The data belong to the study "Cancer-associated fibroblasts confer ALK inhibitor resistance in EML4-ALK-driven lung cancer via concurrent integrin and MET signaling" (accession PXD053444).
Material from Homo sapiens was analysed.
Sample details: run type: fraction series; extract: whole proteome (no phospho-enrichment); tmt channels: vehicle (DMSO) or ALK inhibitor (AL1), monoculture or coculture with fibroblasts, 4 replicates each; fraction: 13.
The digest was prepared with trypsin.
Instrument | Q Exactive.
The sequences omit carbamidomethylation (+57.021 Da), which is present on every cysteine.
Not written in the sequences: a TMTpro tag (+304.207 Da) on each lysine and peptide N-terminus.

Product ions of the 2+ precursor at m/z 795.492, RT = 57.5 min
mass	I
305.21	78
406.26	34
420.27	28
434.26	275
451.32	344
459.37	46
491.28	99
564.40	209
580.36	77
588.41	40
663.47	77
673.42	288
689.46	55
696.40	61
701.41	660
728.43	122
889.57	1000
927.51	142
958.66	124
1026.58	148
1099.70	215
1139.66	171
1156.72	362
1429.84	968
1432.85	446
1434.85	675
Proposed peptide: EGPIPEVLK
P(correct): 99%
Mods: only the fixed ones | Chemical formula: C61[13C]14H126N12[15N]4O20 | Intensity explained: 61% | Source protein: Cathepsin D (CTSD, P07339) | Position in protein: 64-72 | Observed mass: 1588.969 Da
Ions assigned:
- y1, 451.32
- y2, 564.40
- y3, 663.47
- y5, 889.57
- y7, 1099.70
- y8, 1156.72
- b1, 434.26
- b2, 491.28
- b4, 701.41
- b6, 927.51
- b7, 1026.58
- b8, 1139.66
- a1, 406.26
- a4, 673.42
- whole tag, 305.21